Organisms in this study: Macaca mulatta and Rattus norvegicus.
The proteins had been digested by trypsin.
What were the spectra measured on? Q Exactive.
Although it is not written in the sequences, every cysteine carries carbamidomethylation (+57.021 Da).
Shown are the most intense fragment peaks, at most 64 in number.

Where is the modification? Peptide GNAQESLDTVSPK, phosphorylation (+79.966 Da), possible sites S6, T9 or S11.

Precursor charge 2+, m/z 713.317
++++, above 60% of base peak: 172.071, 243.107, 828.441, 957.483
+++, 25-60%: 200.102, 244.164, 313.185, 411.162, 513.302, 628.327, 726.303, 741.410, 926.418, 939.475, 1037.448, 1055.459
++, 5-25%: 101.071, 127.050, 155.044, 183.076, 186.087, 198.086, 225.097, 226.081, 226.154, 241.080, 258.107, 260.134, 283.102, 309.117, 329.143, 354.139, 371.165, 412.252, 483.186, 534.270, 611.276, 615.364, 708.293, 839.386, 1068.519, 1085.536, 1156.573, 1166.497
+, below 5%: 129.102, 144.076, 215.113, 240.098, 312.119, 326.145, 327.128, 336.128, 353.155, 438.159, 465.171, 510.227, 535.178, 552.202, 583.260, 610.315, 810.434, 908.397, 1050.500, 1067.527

Judged by y3 at 411.162 and y4 at 510.227, the fit is to S11 and not to T9. Placement on S11 fits y3 at 411.162, y5 at 611.276 and y6 at 726.303; placement on S6 does not. S11 bears the modification, and the peptide is GNAQESLDTVS(ph)PK.

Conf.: 0.99
Labelled peaks:
101.07,Imm-Q
129.10,y1-H2O
144.08,a2
155.04,b2-NH3
172.07,b2
186.09,int. NA
200.10,int. AQ
215.11,a3
225.10,b3-H2O
226.08,b3-NH3
226.15,y2-H2O
240.10,int. QE-H2O
243.11,b3
244.16,y2
258.11,int. QE
313.19,y3-H3PO4
329.14,int. AQE
353.16,b4-H2O
354.14,b4-NH3
371.17,b4
411.16,y3
412.25,y4-H3PO4
465.17,int. TVS(ph)P
483.19,b5-NH3
510.23,y4
513.30,y5-H3PO4
583.26,y10-H2O²⁺
611.28,y5
628.33,y6-H3PO4
708.29,y6-H2O
726.30,y6
741.41,y7-H3PO4
828.44,y8-H3PO4
839.39,y7
926.42,y8
957.48,y9-H3PO4
1037.45,y9-H2O
1055.46,y9
1085.54,y10-H3PO4
1156.57,y11-H3PO4
1166.50,y10-NH3